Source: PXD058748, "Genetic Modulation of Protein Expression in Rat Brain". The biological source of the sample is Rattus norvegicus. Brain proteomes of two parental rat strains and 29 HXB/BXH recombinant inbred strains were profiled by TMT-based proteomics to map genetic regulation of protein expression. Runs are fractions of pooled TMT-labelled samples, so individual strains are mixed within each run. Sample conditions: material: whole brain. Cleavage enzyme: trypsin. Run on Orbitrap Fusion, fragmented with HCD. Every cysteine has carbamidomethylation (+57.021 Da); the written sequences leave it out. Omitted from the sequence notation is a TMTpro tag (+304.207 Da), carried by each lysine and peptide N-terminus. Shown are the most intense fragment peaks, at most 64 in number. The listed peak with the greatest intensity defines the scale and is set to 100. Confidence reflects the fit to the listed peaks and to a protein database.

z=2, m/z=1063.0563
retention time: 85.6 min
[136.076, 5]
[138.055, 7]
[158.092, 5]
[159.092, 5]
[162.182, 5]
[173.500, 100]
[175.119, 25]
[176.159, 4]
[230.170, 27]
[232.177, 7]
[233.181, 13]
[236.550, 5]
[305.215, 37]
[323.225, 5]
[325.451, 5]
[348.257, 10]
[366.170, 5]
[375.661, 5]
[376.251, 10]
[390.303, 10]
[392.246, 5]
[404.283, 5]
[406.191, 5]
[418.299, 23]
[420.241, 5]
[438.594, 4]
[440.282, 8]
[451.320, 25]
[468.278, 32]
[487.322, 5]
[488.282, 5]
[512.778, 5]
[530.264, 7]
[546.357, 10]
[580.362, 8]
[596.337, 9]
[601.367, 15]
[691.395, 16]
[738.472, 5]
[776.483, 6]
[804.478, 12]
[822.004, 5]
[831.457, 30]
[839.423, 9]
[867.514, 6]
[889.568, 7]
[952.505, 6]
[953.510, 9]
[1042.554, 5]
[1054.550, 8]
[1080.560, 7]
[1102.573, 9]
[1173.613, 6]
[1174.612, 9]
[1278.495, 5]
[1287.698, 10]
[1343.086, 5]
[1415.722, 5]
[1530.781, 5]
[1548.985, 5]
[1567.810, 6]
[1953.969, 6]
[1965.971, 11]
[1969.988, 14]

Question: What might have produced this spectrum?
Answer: YQNELAGVDTELLAER
Confidence: 99%
Runners-up: none

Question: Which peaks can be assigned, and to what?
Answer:
  136.076 Imm-Y
  158.092 y1-NH3
  175.119 y1
  305.215 tag ion
  440.282 a1
  468.278 b1
  488.282 y4
  596.337 b2
  601.367 y5
  831.457 y7
  839.423 b4
  952.505 b5
  1054.550 prec-NH3++
  1080.560 b7
  1102.573 y10
  1173.613 y11

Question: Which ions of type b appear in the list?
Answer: b1, b2, b4, b5 and b7.

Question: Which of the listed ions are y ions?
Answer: y1, y4, y5, y7, y10 and y11.

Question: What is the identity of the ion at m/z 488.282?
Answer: Ion: y4. m/z: 488.282. Corresponds to the last 4 residues (LAER), charge 1+.

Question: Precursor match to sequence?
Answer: With a calculated m/z of 1063.0585, the error comes to -2.0 ppm.